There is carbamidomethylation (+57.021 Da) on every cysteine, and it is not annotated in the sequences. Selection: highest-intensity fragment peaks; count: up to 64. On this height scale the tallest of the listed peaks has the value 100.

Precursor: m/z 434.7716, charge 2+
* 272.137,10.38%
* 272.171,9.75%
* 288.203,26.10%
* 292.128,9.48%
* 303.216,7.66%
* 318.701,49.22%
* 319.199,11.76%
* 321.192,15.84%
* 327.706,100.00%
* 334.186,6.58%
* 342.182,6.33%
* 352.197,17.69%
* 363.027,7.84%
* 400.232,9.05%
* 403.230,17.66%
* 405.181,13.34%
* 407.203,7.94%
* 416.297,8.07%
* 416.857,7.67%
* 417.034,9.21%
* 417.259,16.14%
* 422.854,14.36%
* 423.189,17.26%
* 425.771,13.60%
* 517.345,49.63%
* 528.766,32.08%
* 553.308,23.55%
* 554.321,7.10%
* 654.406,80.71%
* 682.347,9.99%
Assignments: y(2) = 303.216; y(3) = 416.297; y(4) = 517.345; y(5) = 654.406; y(5)(2+) = 327.706; b(3) = 352.197; y(5)-H2O(2+) = 318.701; b(3)-H2O = 334.186; prec-H2O(2+) = 425.771
Assignment: TIHTLKR
Estimated probability: 95%
Next best: nothing close
Mods: none; Intensity explained: 54%; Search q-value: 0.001; Neutral mass: 867.529 Da; Specificity: one end was not made by the enzyme; Residues whose order the peaks leave open: T1-I2, K6-R7

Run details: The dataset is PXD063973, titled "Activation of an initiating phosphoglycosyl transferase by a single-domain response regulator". Organism of origin: Myxococcus xanthus DK 1622. Sample details: strain: DK1622 background; material: cells. The proteins were cleaved with trypsin. These are HCD spectra acquired on Orbitrap Exploris 480.